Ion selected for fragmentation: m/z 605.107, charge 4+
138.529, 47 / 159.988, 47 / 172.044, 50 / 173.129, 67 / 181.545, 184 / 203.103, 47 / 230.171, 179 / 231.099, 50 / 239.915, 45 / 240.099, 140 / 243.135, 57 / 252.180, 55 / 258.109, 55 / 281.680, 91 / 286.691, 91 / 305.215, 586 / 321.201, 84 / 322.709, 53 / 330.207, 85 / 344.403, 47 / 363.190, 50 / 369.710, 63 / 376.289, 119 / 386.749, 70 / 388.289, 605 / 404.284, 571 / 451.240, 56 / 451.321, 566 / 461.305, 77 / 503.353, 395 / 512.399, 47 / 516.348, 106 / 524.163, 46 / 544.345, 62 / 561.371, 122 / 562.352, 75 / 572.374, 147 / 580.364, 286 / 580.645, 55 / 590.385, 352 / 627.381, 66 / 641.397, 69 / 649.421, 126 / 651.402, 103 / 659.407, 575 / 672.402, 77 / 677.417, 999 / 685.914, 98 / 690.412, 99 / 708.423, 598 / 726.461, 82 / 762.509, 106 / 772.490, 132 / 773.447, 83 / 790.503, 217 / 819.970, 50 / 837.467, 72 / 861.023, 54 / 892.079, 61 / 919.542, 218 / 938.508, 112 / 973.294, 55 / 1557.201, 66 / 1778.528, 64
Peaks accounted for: {"b4": 677.417, "y4": 708.423, "intact tag": 305.215, "b4-18": 659.407, "b1": 404.284, "y1": 451.321, "b2": 503.353, "b3": 590.385, "y2": 580.364, "b6": 919.542, "b5": 790.503, "b3-18": 572.374, "int(EQ-18)": 240.099, "b5-18": 772.490, "a4": 649.421, "int(QK[TMTpro])": 561.371, "a1": 376.289, "y6": 938.508, "a5": 762.509, "y3": 651.402, "y4-18": 690.412, "y7^2": 685.914, "y2-18^2": 281.680, "y2-18": 562.352, "y5": 837.467, "int(IE)": 243.135, "int(EQ)": 258.109, "int(TE)": 231.099, "int(TE-28)": 203.103}
Interpretation: [TMTpro]-VVSSIEQK[TMTpro]TEGAEK[TMTpro], 0.99
Formula: C87[13C]21H184N20[15N]6O34; Monoisotopic mass: 2416.3995 Da; Stretches of unproven order: none

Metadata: Derived from Mus musculus. Proteolysis: trypsin. Measurements were performed with Orbitrap Fusion as the instrument.